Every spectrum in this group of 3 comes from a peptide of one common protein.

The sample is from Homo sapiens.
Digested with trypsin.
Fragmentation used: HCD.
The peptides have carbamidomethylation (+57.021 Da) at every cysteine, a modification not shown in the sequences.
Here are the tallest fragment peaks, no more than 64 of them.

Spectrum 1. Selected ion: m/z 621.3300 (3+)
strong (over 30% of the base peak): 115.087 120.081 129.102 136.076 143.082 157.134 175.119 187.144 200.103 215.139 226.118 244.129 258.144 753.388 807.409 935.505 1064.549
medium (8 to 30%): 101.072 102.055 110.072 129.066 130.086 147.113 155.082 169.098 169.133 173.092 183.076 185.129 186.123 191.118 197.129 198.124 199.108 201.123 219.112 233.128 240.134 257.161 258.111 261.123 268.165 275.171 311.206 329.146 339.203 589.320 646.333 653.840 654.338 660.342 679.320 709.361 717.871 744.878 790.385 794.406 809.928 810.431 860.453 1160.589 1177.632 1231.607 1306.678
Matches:
1. AATLAQELEKFNRDQK, probability 0.99
Matched peaks: imm Q at 101.072 | imm E at 102.055 | a2 at 115.087 | imm F at 120.081 | y1-H2O at 129.102 | y1-NH3 at 130.086 | b2 at 143.082 | y1 at 147.113 | internal AT-H2O at 155.082 | internal LA-CO at 157.134 | internal AT at 173.092 | internal LA at 185.129 | internal TL-CO at 187.144 | internal TL-H2O at 197.129 | internal AQ at 200.103 | internal TL at 215.139 | b3-H2O at 226.118 | b3 at 244.129 | y2-H2O at 257.161 | internal QE at 258.111 | y2-NH3 at 258.144 | y2 at 275.171 | internal AQE at 329.146 | b4-H2O at 339.203 | y9^2 at 589.320 | y10^2 at 653.840 | y10^2 isotope at 654.338 | y5 at 660.342 | y11-NH3^2 at 709.361 | y11^2 at 717.871 | y12-NH3^2 at 744.878 | y12^2 at 753.388 | y6-NH3 at 790.385 | b14^2 at 794.406 | y6 at 807.409 | y13^2 at 809.928 | y13^2 isotope at 810.431 | y14^2 at 860.453 | y7 at 935.505 | y8 at 1064.549 | y9 at 1177.632 | y10 at 1306.678

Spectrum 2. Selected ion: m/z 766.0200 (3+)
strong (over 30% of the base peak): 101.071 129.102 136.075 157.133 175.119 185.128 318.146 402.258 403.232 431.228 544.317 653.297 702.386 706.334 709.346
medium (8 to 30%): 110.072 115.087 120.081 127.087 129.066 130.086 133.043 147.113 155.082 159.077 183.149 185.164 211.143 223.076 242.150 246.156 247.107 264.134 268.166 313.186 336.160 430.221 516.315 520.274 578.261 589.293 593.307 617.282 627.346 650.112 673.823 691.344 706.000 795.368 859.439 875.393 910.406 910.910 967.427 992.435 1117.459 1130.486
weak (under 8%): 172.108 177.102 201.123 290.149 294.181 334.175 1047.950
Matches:
1. ALQYACGN[Deamidated]ALVCDNVEDARR, probability 0.99
Matched peaks: imm Q at 101.071 | imm C(cam) at 133.043 | imm Y at 136.075 | a2 at 157.133 | y1 at 175.119 | b2 at 185.128 | b3 at 313.186 | y3 at 402.258 | y7^2 at 430.221 | y10^2 at 617.282 | y11^2 at 673.823 | y12^2 at 709.346 | y14^2 at 795.368 | y7 at 859.439 | y15^2 at 875.393 | y16^2 at 910.910 | y17^2 at 992.435 | y18-NH3^2 at 1047.950 | y9-NH3 at 1117.459

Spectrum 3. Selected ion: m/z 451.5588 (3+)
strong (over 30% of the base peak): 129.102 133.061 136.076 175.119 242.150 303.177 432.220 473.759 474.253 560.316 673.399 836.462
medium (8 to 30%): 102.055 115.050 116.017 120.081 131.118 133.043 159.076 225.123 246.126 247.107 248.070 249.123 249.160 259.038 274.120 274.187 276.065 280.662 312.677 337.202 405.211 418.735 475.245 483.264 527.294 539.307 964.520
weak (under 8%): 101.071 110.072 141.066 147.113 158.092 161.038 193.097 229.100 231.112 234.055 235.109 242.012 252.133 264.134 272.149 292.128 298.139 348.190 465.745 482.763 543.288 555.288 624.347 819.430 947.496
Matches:
1. DCIQYIKEQR, probability 0.99
Matched peaks: imm Q at 101.071 | imm E at 102.055 | imm C(cam) at 133.043 | imm Y at 136.076 | y1-NH3 at 158.092 | y1 at 175.119 | internal IQ at 242.150 | internal CI-CO at 246.126 | a2 at 248.070 | internal QY-CO at 264.134 | y4-NH3^2 at 272.149 | internal CI at 274.120 | b2 at 276.065 | y4^2 at 280.662 | internal QY at 292.128 | y2 at 303.177 | y5^2 at 337.202 | internal IQY at 405.211 | y6^2 at 418.735 | y3 at 432.220 | y7-H2O^2 at 473.759 | y7-NH3^2 at 474.253 | y7^2 at 482.763 | y7^2 isotope at 483.264 | y8^2 at 539.307 | y4-NH3 at 543.288 | y4 at 560.316 | y5 at 673.399 | y6-NH3 at 819.430 | y6 at 836.462 | y7-NH3 at 947.496 | y7 at 964.520

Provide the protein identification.
Structural maintenance of chromosomes protein 1A (SMC1A, Q14683).

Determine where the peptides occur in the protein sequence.
AATLAQELEKFNRDQK (386-401), DCIQYIKEQR (555-564), ALQYACGNALVCDNVEDARR (608-627).

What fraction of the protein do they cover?
The protein has 1233 residues and they cover 46 of them (4%).